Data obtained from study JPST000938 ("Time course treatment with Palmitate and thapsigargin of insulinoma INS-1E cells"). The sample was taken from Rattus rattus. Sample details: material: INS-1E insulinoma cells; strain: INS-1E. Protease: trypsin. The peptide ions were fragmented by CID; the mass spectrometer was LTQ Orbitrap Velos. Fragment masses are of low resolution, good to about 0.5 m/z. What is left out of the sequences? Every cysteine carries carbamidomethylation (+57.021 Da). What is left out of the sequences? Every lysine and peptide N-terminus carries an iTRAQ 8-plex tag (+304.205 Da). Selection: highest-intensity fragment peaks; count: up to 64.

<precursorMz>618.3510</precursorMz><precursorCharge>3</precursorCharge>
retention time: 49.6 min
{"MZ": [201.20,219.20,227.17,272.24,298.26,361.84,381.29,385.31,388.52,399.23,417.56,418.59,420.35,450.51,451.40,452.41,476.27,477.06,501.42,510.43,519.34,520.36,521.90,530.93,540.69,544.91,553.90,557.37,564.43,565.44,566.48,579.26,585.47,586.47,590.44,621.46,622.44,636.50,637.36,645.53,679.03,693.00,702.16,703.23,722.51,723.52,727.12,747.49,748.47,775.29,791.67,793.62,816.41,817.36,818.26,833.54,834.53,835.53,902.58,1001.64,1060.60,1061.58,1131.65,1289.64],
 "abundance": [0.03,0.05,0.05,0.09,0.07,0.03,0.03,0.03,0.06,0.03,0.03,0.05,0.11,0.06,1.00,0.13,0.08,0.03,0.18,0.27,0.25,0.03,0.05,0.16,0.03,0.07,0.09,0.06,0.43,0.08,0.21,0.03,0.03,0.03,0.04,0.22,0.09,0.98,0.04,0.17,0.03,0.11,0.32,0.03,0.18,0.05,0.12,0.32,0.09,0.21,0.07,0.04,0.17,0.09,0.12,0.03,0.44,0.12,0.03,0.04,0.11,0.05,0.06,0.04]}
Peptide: DVVESPEATGLK
Confidence: 99%
Modifications: only the fixed ones | Elemental formula: C67[13C]14H137N19[15N]2O27 | Intensity explained: 82% | Backbone bonds with an ion: 9 of 11 | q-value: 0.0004 | Protein match: Transmembrane protein 130 (Tmem130, A0ABK0M060) | Location: 394-405 | Neutral mass: 1852.031 Da | Order not fixed by the main ion series: V3-E4, P6-E7
Peak assignments: 361.84 is y4++, 420.35 is b1, 451.40 is y1, 452.41 is y1 M+1, 501.42 is b2-H2O or y7-H2O++, 510.43 is y7++, 519.34 is b2, 520.36 is b2 M+1, 521.90 is b7-H2O++, 530.93 is b7++, 544.91 is y8-H2O++, 553.90 is y8++, 557.37 is b8-H2O++, 564.43 is y2, 565.44 is y2 M+1, 566.48 is b8++, 590.44 is a3, 621.46 is y3, 622.44 is y3 M+1, 636.50 is b10-H2O++, 645.53 is b10++, 693.00 is b11-H2O++, 702.16 is b11++, 722.51 is y4, 723.52 is y4 M+1, 747.49 is b4, 748.47 is b4 M+1, 793.62 is y5, 816.41 is b5-H2O, 817.36 is b5-H2O M+1, 834.53 is b5, 835.53 is b5 M+1, 1001.64 is y7-H2O, 1060.60 is b7, 1061.58 is b7 M+1, 1131.65 is b8, 1289.64 is b10